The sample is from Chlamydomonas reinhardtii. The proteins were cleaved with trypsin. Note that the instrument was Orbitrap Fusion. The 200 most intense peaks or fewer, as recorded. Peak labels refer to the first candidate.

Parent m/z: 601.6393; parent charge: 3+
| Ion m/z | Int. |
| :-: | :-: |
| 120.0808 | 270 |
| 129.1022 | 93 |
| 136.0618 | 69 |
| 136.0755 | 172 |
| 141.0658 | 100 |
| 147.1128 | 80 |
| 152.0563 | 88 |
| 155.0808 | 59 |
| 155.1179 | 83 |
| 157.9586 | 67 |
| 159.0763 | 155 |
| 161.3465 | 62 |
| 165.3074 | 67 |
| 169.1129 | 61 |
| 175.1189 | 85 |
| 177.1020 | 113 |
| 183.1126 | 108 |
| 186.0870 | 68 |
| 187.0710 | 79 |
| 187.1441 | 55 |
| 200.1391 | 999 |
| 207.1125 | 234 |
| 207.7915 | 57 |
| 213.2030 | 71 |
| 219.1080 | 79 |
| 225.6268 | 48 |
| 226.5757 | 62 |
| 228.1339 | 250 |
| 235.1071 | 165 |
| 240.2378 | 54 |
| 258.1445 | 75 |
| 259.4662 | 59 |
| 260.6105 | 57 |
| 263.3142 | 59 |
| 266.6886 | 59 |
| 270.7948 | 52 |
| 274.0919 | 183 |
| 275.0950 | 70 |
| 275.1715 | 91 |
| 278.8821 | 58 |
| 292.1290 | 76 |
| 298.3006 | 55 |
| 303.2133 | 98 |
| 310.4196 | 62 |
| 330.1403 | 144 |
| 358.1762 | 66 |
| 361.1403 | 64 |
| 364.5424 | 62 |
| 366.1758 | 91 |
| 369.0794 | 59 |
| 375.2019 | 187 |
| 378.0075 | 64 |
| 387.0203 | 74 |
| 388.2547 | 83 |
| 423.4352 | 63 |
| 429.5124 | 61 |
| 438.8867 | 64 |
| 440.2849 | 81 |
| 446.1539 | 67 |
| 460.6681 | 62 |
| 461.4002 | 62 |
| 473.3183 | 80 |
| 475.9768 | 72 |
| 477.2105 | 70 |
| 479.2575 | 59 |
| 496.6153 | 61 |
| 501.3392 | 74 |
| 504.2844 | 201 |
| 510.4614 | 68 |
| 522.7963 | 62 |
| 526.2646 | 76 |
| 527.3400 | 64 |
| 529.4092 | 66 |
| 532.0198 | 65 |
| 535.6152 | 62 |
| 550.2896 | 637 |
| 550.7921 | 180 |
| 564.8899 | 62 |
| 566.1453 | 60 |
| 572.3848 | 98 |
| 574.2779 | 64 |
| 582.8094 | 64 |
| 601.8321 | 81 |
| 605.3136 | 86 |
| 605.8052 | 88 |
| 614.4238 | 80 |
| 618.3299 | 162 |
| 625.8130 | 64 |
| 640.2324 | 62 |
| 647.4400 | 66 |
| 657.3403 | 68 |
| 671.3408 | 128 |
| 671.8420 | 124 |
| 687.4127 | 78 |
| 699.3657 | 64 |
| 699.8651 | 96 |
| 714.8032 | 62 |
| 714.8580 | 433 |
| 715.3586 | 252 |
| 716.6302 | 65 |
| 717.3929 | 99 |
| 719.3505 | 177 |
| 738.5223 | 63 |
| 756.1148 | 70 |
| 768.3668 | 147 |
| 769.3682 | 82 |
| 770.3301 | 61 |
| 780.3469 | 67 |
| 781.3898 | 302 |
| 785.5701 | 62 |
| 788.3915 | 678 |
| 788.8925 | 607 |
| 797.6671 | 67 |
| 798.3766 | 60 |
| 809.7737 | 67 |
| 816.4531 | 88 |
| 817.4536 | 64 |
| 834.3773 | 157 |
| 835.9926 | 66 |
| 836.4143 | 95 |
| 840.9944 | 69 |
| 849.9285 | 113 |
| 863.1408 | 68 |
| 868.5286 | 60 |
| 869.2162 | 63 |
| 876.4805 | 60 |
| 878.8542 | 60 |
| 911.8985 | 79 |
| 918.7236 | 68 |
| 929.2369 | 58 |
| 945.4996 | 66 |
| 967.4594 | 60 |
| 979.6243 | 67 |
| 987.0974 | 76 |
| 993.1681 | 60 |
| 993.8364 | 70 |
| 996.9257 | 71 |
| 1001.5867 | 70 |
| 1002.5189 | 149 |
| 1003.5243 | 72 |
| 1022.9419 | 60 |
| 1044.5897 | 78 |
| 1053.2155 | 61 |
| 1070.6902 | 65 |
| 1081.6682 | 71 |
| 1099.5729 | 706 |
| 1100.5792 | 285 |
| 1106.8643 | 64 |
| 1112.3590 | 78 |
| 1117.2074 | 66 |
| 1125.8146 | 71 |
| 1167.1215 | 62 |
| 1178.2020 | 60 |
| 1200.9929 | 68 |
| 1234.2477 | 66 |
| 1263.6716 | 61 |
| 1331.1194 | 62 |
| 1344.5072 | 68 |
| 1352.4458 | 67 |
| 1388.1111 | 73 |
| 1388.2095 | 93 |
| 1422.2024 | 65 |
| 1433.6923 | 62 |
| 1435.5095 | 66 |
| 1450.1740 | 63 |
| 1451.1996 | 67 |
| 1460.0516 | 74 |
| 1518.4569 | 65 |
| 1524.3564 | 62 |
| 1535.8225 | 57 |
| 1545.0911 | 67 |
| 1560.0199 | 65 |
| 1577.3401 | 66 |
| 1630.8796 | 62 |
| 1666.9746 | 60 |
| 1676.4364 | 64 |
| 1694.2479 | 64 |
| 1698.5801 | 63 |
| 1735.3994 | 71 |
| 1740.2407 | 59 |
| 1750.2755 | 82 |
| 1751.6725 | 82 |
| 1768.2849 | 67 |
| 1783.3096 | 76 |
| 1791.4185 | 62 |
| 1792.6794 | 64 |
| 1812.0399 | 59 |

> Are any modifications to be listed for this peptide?
No modifications to list.

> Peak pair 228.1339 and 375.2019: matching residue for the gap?
The residue mass of phenylalanine (F) is 147.0684, which matches the gap of 147.0680.

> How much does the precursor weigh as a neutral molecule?
(m/z − 1.00728) × 3 = 1801.896 Da.

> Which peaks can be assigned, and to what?
175.1189 (y1), 303.2133 (y2), 473.3183 (y4), 572.3848 (y5), 687.4127 (y6), 816.4531 (y7), 945.4996 (y8), 1002.5189 (y9), 1099.5729 (y10), 550.2896 (y10++), 671.3408 (y13++), 714.8580 (y14++), 788.3915 (y15++), 228.1339 (b2), 375.2019 (b3), 605.3136 (y11-H2O++), 605.8052 (y11-NH3++), 836.4143 (y16-NH3++), 358.1762 (b3-NH3), 200.1391 (a2), 155.0808 (internal PG), 159.0763 (internal GE-CO), 186.0870 (internal GQ), 187.0710 (internal GE), 207.1125 (internal FS-CO), 235.1071 (internal FS), 292.1290 (internal FSG), 330.1403 (internal SGGQ), 120.0808 (F immonium), 550.7921 (y10++ 13C), 671.8420 (y13++ 13C), 715.3586 (y14++ 13C), 788.8925 (y15++ 13C), 817.4536 (y7 13C), 1003.5243 (y9 13C), 1100.5792 (y10 13C)

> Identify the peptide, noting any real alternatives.
NLFSGGQPGEEDVAVKR - firm

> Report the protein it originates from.
ATPase ARSA1 (ARSA1, A8JGB0), residues 639 to 655 (not unique: other genes encoding it, 2).

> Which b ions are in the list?
b2 and b3.

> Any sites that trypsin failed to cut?
Cleavage did not occur after K16; the total is 1.